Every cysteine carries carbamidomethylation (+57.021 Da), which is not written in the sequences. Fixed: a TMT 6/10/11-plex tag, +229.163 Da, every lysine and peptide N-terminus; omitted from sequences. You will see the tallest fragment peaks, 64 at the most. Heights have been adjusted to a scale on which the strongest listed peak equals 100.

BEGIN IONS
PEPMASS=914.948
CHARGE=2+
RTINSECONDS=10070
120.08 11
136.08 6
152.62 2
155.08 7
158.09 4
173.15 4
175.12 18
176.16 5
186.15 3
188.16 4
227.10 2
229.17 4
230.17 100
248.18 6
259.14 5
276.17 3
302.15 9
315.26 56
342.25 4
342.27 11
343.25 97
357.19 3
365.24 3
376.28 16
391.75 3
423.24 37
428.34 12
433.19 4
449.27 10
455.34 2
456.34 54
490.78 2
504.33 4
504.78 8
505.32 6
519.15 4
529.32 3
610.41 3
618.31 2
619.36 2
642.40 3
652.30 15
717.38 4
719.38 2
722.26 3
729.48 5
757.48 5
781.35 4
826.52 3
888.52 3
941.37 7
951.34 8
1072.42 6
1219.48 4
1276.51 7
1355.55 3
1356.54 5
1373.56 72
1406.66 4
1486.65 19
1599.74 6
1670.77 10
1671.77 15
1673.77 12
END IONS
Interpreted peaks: [(175.12, "y1 +R"), (276.17, "y2 +T"), (423.24, "y3 +F"), (652.30, "y6 +GGD"), (781.35, "y7 +Q[+0.9840]"), (941.37, "y8 +C"), (1072.42, "y9 +M"), (1219.48, "y10 +F"), (1276.51, "y11 +G"), (1373.56, "y12 +P"), (1486.65, "y13 +I"), (343.25, "b1 +I"), (456.34, "b2 +I"), (610.41, "b4 +PG"), (757.48, "b5 +F"), (888.52, "b6 +M"), (1406.66, "b11"), (158.09, "y1-NH3"), (259.14, "y2-NH3"), (1355.55, "y12-H2O"), (1356.54, "y12-NH3"), (315.26, "a1"), (428.34, "a2"), (729.48, "a5"), (155.08, "internal PG"), (302.15, "internal PGF"), (433.19, "internal PGFM"), (722.26, "internal PGFMCQ[+0.9840]"), (120.08, "immonium F"), (230.17, "tag ion")]
Putative peptide: IIPGFMCQ[+0.9840]GGDFTR - 99%
Formula: C78[13C]4H126N19[15N]O23S2
Theoretical neutral mass: 1827.8851 Da
Explained intensity: 76%
Bond coverage: 11 of 13
Measured neutral mass: 1827.881 Da
Order taken from the database: G9-D11

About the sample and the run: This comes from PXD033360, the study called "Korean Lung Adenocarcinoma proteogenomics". organism=Homo sapiens. Sample conditions: material: lung tissue; clinical group: never-smoker lung adenocarcinoma without EGFR or ALK alteration; extract: tryptic peptides, high-pH reversed-phase fraction, global proteome; fraction: 14. Protein digestion was performed with trypsin. The fragmentation method was HCD, and the measurements were made on Q Exactive.